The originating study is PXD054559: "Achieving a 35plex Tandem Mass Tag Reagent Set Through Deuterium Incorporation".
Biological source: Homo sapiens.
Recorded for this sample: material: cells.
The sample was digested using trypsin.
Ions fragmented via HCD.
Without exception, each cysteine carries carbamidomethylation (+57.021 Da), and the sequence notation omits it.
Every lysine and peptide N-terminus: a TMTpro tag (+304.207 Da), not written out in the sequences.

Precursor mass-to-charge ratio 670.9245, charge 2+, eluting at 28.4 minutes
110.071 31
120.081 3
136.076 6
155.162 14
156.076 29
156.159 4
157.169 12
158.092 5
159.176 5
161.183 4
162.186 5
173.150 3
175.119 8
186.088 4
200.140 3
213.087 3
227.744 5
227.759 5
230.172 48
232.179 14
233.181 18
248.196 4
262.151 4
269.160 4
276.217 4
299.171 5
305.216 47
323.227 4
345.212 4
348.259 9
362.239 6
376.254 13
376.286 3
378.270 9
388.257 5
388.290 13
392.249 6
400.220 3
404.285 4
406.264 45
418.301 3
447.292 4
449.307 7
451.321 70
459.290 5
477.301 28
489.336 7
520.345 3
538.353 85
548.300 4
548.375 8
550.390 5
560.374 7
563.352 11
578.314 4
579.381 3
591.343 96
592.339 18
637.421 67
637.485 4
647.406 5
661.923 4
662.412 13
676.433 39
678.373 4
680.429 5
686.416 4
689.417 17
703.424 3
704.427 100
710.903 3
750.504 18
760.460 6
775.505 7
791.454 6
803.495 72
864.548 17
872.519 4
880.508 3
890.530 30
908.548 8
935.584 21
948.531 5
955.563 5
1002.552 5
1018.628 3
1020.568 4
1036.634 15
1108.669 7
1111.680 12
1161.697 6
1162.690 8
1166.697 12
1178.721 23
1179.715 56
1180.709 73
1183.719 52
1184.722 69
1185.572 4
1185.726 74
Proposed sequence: TANIVSK - confident
Mods: only the fixed ones | Molecular formula: C47[13C]14H107N11[15N]4O17 | Calculated mass: 1339.8320 Da | Intensity explained: 48% | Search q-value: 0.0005 | Protein match: Very large A-kinase anchor protein (CRYBG3, Q68DQ2) | Position in protein: 809-815 | Order not fixed by the main ion series: none
Annotation: {"451.321": "y1", "538.353": "y2", "637.421": "y3", "750.504": "y4", "864.548": "y5", "935.584": "y6", "406.264": "b1", "477.301": "b2", "591.343": "b3", "704.427": "b4", "803.495": "b5", "890.530": "b6", "520.345": "y2-H2O", "459.290": "b2-H2O", "686.416": "b4-H2O", "872.519": "b6-H2O", "378.270": "a1", "449.307": "a2", "563.352": "a3", "676.433": "a4", "775.505": "a5", "661.923": "parent-H2O²⁺", "662.412": "parent-NH3²⁺", "158.092": "internal AN-CO", "186.088": "internal AN", "299.171": "internal ANI", "305.216": "whole tag"}